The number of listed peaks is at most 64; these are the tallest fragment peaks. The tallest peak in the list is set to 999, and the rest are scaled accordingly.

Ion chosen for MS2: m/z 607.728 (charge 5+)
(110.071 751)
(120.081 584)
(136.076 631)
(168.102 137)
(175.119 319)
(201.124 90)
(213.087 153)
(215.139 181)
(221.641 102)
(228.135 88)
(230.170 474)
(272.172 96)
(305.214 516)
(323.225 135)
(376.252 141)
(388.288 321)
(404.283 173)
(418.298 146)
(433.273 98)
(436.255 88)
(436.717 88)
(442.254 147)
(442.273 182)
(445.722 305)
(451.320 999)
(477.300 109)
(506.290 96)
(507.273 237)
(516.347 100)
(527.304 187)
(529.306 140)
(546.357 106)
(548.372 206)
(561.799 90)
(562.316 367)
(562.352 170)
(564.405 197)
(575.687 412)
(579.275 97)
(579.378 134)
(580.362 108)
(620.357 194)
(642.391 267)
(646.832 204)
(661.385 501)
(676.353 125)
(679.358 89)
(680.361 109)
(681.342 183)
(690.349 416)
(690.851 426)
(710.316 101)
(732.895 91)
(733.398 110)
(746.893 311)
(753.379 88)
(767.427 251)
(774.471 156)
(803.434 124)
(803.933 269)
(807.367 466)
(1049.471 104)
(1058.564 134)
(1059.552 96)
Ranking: {"[TMTpro]-HSLPSGLGLSETQITSHGFDNTK[TMTpro]": "90%"}
Mods: a TMTpro tag on the N-terminus and a TMTpro tag on K23 | Molecular formula: C120[13C]14H214N32[15N]4O43 | Bond coverage: 7 of 22 | Protein match: Arfaptin-1 (ARFIP1, P53367) | Neutral mass: 3033.604 Da | Stretches of unproven order: P4-G6, L7-G8, L9-S16, H17-T22
Explained peaks:
451.320  y1
561.799  y7++
442.273  b1
221.641  b1++
529.306  b2
642.391  b3
442.254  b6++
527.304  b8++
646.832  y9-H2O++
733.398  b12-H2O++
228.135  internal GLG
110.071  immonium H
120.081  immonium F
305.214  intact tag
Apparently also in the isolation window: [TMTpro]-AGEVINQPMMMAAR/3 at m/z 608.31, with y1 175.119, b2 433.273, b3 562.316, y5 579.275, b4 661.385, y6 710.316, b5 774.471, y7 807.367, y9 1049.471

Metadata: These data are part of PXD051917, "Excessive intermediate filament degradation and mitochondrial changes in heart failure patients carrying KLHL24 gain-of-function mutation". Source organism: Homo sapiens. Protease used: trypsin. Spectra were recorded on Orbitrap Exploris 480 using HCD fragmentation.